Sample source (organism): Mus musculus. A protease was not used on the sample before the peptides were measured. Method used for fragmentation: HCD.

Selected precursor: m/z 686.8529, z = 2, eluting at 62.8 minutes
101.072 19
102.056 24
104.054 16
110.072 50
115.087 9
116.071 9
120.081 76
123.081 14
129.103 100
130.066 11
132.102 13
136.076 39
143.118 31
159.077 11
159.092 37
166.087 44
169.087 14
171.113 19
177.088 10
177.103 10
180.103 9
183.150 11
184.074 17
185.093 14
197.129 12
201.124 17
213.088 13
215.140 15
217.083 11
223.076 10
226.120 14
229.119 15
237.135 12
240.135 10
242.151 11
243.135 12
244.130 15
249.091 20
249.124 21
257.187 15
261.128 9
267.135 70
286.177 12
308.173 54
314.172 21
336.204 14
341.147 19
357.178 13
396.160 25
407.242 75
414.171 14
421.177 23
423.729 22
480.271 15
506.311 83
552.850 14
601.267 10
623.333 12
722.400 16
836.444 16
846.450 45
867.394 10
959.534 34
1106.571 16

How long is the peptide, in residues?
Length: 12 residues.

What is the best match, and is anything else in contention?
AVHVVPDQLM[Oxidation]TF, probability 99%

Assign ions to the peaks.
101.072 immonium Q, 104.054 immonium M, 110.072 immonium H, 120.081 immonium F, 143.118 a2, 166.087 y1, 171.113 b2, 185.093 PD-CO internal, 197.129 VP internal, 213.088 PD internal, 237.135 VH internal, 242.151 QL internal, 249.091 M[Oxidation]T internal, 249.124 y2-H2O, 261.128 LM[Oxidation] internal, 267.135 y2, 308.173 b3, 336.204 VHV internal, 341.147 PDQ internal, 357.178 DQL internal, 396.160 y3-H2O, 407.242 b4, 414.171 y3, 423.729 b8(2+), 480.271 b9(2+), 506.311 b5, 601.267 PDQLM[Oxidation] internal, 846.450 b8, 867.394 y7, 959.534 b9, 1106.571 b10